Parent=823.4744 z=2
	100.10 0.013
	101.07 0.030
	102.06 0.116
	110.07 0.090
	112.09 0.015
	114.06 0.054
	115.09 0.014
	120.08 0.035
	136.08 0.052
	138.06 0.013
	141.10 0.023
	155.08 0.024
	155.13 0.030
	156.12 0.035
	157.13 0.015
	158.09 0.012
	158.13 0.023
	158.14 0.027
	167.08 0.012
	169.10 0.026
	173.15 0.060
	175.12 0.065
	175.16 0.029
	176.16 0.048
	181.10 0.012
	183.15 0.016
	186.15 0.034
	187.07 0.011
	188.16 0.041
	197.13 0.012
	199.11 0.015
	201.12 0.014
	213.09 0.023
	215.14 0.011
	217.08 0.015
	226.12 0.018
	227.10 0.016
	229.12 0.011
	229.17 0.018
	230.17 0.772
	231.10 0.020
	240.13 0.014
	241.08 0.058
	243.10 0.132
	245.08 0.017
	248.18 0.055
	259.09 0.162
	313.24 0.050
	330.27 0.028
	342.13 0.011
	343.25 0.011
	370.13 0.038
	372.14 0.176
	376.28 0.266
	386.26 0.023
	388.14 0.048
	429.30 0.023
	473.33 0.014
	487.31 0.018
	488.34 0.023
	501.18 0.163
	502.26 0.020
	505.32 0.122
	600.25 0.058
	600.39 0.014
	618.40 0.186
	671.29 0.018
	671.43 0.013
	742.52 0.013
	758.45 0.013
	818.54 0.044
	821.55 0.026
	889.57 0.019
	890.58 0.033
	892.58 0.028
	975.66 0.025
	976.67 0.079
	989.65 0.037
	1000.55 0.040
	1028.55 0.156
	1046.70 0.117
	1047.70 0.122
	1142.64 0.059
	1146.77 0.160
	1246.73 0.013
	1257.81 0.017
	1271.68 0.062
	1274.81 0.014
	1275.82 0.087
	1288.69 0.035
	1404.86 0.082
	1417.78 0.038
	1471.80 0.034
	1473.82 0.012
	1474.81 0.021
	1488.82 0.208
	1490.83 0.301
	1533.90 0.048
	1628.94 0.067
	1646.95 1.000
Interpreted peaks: 376.28 is y1 +K(tmt), 505.32 is y2 +E, 618.40 is y3 +L, 975.66 is y4 +K(tmt), 1046.70 is y5 +A, 1274.81 is y7 +EV, 114.06 is b1 +(ac)-A, 243.10 is b2 +E, 372.14 is b3 +E, 501.18 is b4 +E, 600.25 is b5 +V, 671.29 is b6 +A, 1028.55 is b7 +K(tmt), 487.31 is y2-H2O, 600.39 is y3-H2O, 1000.55 is a7, 370.13 is int. EEE-H2O, 388.14 is int. EEE, 671.43 is int. AK(tmt)LE, 102.06 is immonium E, 230.17 is tag ion, 1047.70 is y5 M+1
Call: (ac)-AEEEVAK(tmt)LEK(tmt)
Confidence: 0.99
Could also be: -
Molecular formula: C67[13C]8H126N14[15N]2O24; Monoisotopic mass: 1644.9340 Da; Share of listed intensity explained: 40%; Cleavages seen: 9 of 9; Source protein: Rabankyrin-5 (ANKFY1, Q9P2R3); Species: Homo sapiens; Observed mass: 1644.934 Da

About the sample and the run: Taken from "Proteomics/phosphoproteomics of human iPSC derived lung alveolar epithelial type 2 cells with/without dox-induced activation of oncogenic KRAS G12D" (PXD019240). Taxonomy: Homo sapiens. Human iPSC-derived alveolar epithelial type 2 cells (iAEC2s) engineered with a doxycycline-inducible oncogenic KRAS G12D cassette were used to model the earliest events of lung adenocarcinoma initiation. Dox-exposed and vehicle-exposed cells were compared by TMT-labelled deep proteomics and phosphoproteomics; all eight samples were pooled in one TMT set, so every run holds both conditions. The sample: strain: iPSC line with NKX2-1 GFP and SFTPC tdTomato reporters; material: iPSC-derived alveolar epithelial type 2 cells; genotype: doxycycline-inducible KRAS G12D in AAVS1; extract: whole proteome; tmt mix: doxycycline vs vehicle. enzyme=trypsin. Measurements were performed with Q Exactive HF-X as the instrument. Peaks come from MaxQuant's processed lists, in which most multiply charged fragments are given as 1+.